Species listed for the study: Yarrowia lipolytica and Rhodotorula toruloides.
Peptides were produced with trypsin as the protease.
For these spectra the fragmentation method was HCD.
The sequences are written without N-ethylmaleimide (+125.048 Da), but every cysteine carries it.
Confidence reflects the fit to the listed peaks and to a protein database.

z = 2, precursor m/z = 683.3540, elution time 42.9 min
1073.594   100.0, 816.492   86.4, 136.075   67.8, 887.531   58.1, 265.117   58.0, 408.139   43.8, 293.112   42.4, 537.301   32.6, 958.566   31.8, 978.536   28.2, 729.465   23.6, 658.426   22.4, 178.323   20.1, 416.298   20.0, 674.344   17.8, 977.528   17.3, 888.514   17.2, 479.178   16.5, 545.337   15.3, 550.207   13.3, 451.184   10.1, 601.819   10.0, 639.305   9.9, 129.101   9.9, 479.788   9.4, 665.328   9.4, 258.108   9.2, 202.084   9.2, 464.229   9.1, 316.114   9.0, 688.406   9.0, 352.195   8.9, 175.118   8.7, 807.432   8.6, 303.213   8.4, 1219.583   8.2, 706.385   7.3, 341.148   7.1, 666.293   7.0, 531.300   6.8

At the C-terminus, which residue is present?
That is lysine (K).

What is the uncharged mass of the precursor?
Result 1364.693 Da; calc: (m/z − 1.00728) × 2.

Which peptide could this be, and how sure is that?
YEDAASALEIRK (0.99)

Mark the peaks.
m/z 303.213: y2 +RK
m/z 416.298: y3 +I
m/z 545.337: y4 +E
m/z 658.426: y5 +L
m/z 729.465: y6 +A
m/z 816.492: y7 +S
m/z 887.531: y8 +A
m/z 958.566: y9 +A
m/z 479.788: y9^2+
m/z 1073.594: y10 +D
m/z 537.301: y10^2+
m/z 601.819: y11^2+ +E
m/z 293.112: b2 +YE
m/z 408.139: b3 +D
m/z 479.178: b4 +A
m/z 550.207: b5 +A
m/z 1219.583: b11
m/z 129.101: y1-18
m/z 265.117: a2
m/z 451.184: a4
m/z 674.344: precursor-18^2+
m/z 258.108: internal-DAA
m/z 316.114: internal-EDA
m/z 136.075: imm Y

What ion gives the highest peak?
The m/z 1073.594 peak is y10, meaning the last 10 residues (DAASALEIRK), charge 1+.

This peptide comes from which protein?
RHTO0S22e00452g1_1 (RHTO0S_22e00452g, A0A061BHV9, Rhodotorula toruloides), residues 105 to 116 (other genes whose proteins hold it: 2).

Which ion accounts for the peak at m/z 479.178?
m/z 479.178 is assigned as b4, that is, the first 4 residues (YEDA), charge 1+.

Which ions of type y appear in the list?
y2, y3, y4, y5, y6, y7, y8, y9, y10 and y11.